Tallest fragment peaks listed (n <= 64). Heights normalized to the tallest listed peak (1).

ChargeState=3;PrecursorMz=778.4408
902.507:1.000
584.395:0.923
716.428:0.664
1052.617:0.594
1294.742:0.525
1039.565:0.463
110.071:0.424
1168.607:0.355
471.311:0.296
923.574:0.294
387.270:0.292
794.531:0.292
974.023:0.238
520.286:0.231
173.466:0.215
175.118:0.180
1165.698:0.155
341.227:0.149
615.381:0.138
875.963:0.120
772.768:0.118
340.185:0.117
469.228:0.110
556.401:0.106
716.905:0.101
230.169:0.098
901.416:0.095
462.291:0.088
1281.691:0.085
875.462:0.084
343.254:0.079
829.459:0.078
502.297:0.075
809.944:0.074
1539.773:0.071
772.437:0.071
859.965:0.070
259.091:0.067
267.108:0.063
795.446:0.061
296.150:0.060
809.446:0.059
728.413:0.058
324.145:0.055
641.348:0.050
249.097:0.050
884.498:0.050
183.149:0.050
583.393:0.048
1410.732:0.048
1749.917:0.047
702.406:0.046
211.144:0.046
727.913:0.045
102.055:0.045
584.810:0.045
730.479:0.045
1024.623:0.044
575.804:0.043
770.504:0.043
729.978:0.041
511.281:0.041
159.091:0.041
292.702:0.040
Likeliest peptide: (+229.16)-LQIPIEEIEHWTIDVIR 99%
Formula: C105[13C]4H174N25[15N]O30
Bond coverage: 14 of 16
Taxon: Chaetomium thermophilum
Precursor neutral mass: 2332.301 Da
Order not fixed by the main ion series: P4-I5, V15-I16
Fragment assignments:
mz,ion
102.055,Imm-E
110.071,Imm-H
159.091,Imm-W
175.118,y1
183.149,internal-IP-CO
211.144,internal-IP
230.169,tag ion
249.097,internal-EH-H2O
259.091,internal-EE
267.108,internal-EH
296.150,internal-HW-CO
324.145,internal-HW
340.185,internal-PIE
343.254,b1
387.270,y3
469.228,internal-PIEE
471.311,b2
502.297,y4
511.281,y8-H2O(2+)
520.286,y8(2+)
556.401,a3
575.804,y9-H2O(2+)
584.395,b3
584.810,y9(2+)
615.381,y5
641.348,y10(2+)
716.428,y6
772.437,precursor-H2O(3+)
772.768,precursor-NH3(3+)
794.531,b5
809.446,b11(2+)
809.944,b11(2+)+i
859.965,b12(2+)
875.462,y14(2+)
875.963,y14(2+)+i
884.498,y7-H2O
902.507,y7
923.574,b6
974.023,b14(2+)
1024.623,a7
1039.565,y8
1052.617,b7
1165.698,b8
1168.607,y9
1281.691,y10
1294.742,b9
1410.732,y11
1539.773,y12
1749.917,y14

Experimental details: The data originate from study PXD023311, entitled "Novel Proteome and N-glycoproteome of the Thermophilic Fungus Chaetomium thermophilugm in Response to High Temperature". This one is from Thermochaetoides thermophila. Conditions of this sample: strain: CGMCC 3.17990; material: mycelium; medium: CCM medium; time: 3 days growth; temperature: 30, 50 and 55 °C mixed in one TMT set; fraction: 5. Digestion protease: trypsin. The spectra come from Q Exactive Plus, and fragmentation was by HCD.